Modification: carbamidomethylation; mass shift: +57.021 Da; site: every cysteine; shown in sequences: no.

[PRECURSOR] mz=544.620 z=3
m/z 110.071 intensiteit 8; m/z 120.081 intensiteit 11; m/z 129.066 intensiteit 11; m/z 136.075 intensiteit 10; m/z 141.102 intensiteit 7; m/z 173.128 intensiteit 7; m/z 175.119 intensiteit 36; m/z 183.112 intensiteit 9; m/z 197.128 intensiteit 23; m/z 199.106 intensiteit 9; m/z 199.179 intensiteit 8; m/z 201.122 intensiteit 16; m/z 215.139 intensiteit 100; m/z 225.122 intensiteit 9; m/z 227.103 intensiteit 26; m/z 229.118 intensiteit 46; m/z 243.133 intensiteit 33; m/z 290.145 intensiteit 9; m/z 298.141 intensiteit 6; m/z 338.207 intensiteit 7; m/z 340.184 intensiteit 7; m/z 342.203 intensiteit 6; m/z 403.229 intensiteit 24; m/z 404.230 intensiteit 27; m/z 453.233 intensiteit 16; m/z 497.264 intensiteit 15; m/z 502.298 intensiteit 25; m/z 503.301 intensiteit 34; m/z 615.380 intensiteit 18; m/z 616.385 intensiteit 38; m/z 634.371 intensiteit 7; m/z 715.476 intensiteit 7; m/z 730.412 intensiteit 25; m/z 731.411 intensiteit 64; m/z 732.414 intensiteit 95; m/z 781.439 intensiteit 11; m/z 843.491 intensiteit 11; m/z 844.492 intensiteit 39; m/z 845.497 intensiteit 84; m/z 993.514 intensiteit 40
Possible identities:
* LDAPELPDFSMLKR (confidence 90%)
Monoisotopic mass: 1630.8389 Da
Intensity explained: 18%
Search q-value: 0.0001
Source protein: Vacuolar protein sorting-associated protein 33B (Vps33b, P59016)
Location: 7-20
Precursor neutral mass: 1630.838 Da
Annotation: 175.119 -> y1, 634.371 -> y5, 781.439 -> y6, 993.514 -> y8, 497.264 -> y8++, 229.118 -> b2, 201.122 -> a2, 120.081 -> immonium F
Another precursor seems to contribute: EIIDLVLDR/2 at m/z 543.31, with 243.133 -> b2, 290.145 -> y2, 403.229 -> y3, 502.298 -> y4, 615.380 -> y5, 730.412 -> y6, 843.491 -> y7

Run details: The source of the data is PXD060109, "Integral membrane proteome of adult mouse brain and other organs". The biological material was derived from Mus musculus. Sample conditions: genotype: wild type; material: spleen; extract: integral membrane fraction (carbonate-extracted); time: adult. Proteins were cut into peptides with trypsin.